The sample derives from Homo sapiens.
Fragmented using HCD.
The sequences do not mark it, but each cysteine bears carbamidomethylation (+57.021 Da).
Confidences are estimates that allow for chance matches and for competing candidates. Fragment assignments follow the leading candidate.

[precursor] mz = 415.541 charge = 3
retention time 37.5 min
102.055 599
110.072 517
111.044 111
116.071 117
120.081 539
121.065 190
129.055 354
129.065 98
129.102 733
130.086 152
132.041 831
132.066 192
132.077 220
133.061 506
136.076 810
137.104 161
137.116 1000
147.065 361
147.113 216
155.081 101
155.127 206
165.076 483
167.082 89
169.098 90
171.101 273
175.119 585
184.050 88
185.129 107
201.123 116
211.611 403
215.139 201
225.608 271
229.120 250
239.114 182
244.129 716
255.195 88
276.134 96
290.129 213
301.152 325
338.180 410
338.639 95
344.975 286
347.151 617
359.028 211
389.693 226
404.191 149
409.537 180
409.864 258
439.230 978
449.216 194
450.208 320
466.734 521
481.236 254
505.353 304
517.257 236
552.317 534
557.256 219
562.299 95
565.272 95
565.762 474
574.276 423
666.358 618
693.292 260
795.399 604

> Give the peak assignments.
175.119  y1
338.180  y2
439.230  y3
552.317  y4
666.358  y5
795.399  y6
466.734  y7^2
517.257  y8^2
574.276  y9^2
450.208  b4
225.608  b4^2
290.129  b5^2
693.292  b6
347.151  b6^2
389.693  y6-NH3^2
565.272  y9-H2O^2
565.762  y9-NH3^2
338.639  b6-NH3^2
409.537  parent-H2O^3
409.864  parent-NH3^3
215.139  int(LT)
239.114  int(TH)
102.055  immonium E
110.072  immonium H
136.076  immonium Y

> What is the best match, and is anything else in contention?
PNTHENLTYR 0.99

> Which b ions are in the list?
b4, b5 and b6.